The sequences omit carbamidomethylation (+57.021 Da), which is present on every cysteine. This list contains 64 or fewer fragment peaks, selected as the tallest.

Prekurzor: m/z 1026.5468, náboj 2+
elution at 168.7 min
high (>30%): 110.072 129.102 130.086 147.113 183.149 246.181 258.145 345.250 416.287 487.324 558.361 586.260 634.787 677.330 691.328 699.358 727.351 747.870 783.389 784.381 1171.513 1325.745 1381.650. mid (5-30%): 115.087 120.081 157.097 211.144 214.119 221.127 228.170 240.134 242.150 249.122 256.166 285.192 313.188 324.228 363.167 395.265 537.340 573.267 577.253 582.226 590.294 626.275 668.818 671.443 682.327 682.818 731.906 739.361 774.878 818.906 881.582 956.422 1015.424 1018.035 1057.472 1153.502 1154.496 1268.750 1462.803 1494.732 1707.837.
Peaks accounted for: 147.113 y(1); 246.181 y(2); 345.250 y(3); 416.287 y(4); 487.324 y(5); 558.361 y(6); 671.443 y(7); 881.582 y(9); 1325.745 y(14); 1462.803 y(15); 731.906 y(15)²⁺; 157.097 b(2); 258.145 b(3); 590.294 b(6); 727.351 b(7); 784.381 b(8); 956.422 b(10); 1057.472 b(11); 1171.513 b(12); 586.260 b(12)²⁺; 634.787 b(13)²⁺; 1381.650 b(14); 691.328 b(14)²⁺; 1494.732 b(15); 747.870 b(15)²⁺; 783.389 b(16)²⁺; 818.906 b(17)²⁺; 1707.837 b(18); 130.086 y(1)-NH3; 228.170 y(2)-H2O; 240.134 b(3)-H2O; 573.267 b(6)-NH3; 1153.502 b(12)-H2O; 1154.496 b(12)-NH3; 577.253 b(12)-H2O²⁺; 626.275 b(13)-NH3²⁺; 682.327 b(14)-H2O²⁺; 682.818 b(14)-NH3²⁺; 739.361 b(15)-NH3²⁺; 774.878 b(16)-NH3²⁺; 129.102 a(2); 699.358 a(7); 1018.035 p-NH3²⁺; 183.149 int(PL-CO); 211.144 int(PL); 214.119 int(AAA); 221.127 int(TF-CO); 242.150 int(AAV); 249.122 int(TF); 256.166 int(IAA); 313.188 int(AAAV); 324.228 int(PLI); 363.167 int(TFN); 395.265 int(PLIA); 537.340 int(PLIAAA); 110.072 immonium H; 120.081 immonium F
Rank 1: GVTFNAHGGDTNPLIAAAVVK
Certainty: 0.99
Theoretical neutral mass: 2051.0800 Da
Precursor error: -0.5 ppm
Intensity explained: 94%
Bonds covered: 16 of 20
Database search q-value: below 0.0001
Source protein: Large ribosomal subunit protein bL25 (rplY, Q7WNY3)
Protein positions: 167-187

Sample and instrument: Taxonomy: Bordetella bronchiseptica. Conditions of this sample: material: cells; medium: Stainer-Scholte medium. Digestion enzyme: trypsin. Mass spectrometer: Q Exactive.